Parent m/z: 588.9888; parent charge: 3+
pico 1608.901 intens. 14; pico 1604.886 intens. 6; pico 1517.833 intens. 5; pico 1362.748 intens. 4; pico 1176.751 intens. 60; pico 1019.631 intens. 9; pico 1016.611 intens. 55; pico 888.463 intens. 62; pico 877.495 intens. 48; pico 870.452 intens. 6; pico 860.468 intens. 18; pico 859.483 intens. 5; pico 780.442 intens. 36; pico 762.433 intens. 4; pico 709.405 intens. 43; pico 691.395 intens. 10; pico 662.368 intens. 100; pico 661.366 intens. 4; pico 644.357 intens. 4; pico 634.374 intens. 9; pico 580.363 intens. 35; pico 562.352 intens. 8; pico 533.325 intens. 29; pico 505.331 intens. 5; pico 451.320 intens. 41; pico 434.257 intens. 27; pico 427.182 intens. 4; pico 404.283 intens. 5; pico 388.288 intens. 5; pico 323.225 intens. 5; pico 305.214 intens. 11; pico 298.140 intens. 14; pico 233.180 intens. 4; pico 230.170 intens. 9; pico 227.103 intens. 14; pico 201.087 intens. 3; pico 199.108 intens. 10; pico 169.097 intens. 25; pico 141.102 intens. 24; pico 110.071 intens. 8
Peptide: [+304.2071]-EVEPEPAEEK[+304.2071] (confidence 99%)
Mods: a TMTpro tag on the N-terminus and a TMTpro tag on K10
Elemental formula: C65[13C]14H127N13[15N]4O27
Calculated mass: 1763.9438 Da
Precursor mass error: +0.4 ppm
Protein match: Eukaryotic translation initiation factor 2 subunit 2 (Eif2s2, A6KI11)
Precursor neutral mass: 1763.945 Da
Residues whose order the peaks leave open: P4-E5
Ion assignments: 451.320 = y1 +K[+304.2071], 580.363 = y2 +E, 709.405 = y3 +E, 780.442 = y4 +A, 877.495 = y5 +P, 434.257 = b1 +[+304.2071]-E, 533.325 = b2 +V, 662.368 = b3 +E, 888.463 = b5 +PE, 562.352 = y2-H2O, 691.395 = y3-H2O, 762.433 = y4-H2O, 859.483 = y5-H2O, 860.468 = y5-NH3, 644.357 = b3-H2O, 870.452 = b5-H2O, 505.331 = a2, 634.374 = a3, 141.102 = int(PA-CO), 169.097 = int(PA), 199.108 = int(EP-CO), 201.087 = int(AE), 227.103 = int(EP), 298.140 = int(EPA), 427.182 = int(EPAE), 305.214 = whole tag

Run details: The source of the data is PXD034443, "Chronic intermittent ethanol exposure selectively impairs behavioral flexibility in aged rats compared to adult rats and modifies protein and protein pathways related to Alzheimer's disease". Source organism: Rattus norvegicus. Recorded for this sample: material: hippocampus; time: young adult (8 weeks old at start); tmt mix: ethanol gavage and water gavage rats; fraction: 4. Digestion was done with trypsin. Acquisition instrument: Q Exactive HF.